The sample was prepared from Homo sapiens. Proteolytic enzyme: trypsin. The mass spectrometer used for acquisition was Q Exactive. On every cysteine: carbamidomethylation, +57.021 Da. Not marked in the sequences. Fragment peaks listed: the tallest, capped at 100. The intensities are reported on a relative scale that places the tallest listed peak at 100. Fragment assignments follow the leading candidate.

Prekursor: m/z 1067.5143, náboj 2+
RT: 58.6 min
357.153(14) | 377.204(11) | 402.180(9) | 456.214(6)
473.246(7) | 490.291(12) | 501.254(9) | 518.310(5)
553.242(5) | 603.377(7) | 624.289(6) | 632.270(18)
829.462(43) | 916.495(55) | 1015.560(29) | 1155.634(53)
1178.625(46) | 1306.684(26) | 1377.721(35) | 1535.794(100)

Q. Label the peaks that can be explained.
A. y3 +TEK 377.20, y4 +L 490.29, y5 +L 603.38, y7 +PE 829.46, y8 +S 916.50, y9 +V 1015.56, y10 +Y 1178.63, y11 +Q 1306.68, y12 +A 1377.72, y14 +GT 1535.79, b4-H3PO4 402.18

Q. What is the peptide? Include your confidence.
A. ANS[+79.9663]FVGTAQYVSPELLTEK
Est. probability: 90%
Next best: none

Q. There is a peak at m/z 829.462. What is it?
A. The ion observed at m/z 829.462 is y7. It represents the last 7 residues (PELLTEK), charge 1+.

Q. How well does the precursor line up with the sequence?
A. The error is +5.1 ppm, given a calculated m/z of 1067.5088.